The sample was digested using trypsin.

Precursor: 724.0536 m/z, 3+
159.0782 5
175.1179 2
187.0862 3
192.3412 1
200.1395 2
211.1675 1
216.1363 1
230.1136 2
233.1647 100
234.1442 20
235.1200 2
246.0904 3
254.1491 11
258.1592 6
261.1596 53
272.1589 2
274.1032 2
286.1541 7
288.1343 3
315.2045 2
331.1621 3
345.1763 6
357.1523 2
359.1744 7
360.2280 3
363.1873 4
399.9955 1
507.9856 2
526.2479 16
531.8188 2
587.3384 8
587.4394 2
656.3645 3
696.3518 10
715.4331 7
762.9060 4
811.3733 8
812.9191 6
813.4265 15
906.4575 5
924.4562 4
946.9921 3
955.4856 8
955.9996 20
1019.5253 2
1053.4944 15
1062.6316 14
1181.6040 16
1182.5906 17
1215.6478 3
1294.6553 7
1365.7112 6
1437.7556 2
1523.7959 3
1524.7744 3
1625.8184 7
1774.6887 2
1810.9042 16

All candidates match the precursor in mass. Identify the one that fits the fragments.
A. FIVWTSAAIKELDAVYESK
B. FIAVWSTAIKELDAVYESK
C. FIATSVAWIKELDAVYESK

Answer A: FIVWTSAAIKELDAVYESK. Looking at matched b and y ions, we get 15 for A, 11 for B and 10 for C.

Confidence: almost certain
Assignments: 234.1442 is y2, 363.1873 is y3, 526.2479 is y4, 696.3518 is y6, 811.3733 is y7, 924.4562 is y8, 1053.4944 is y9, 1181.6040 is y10, 1294.6553 is y11, 1365.7112 is y12, 1523.7959 is y14, 812.9191 is y15^2, 1810.9042 is y16, 955.4856 is y17^2, 261.1596 is b2, 360.2280 is b3, 216.1363 is y2-H2O, 345.1763 is y3-H2O, 906.4575 is y8-H2O, 946.9921 is y17-NH3^2, 233.1647 is a2, 230.1136 is internal SAA, 258.1592 is internal VW-CO, 286.1541 is internal VW, 288.1343 is internal WT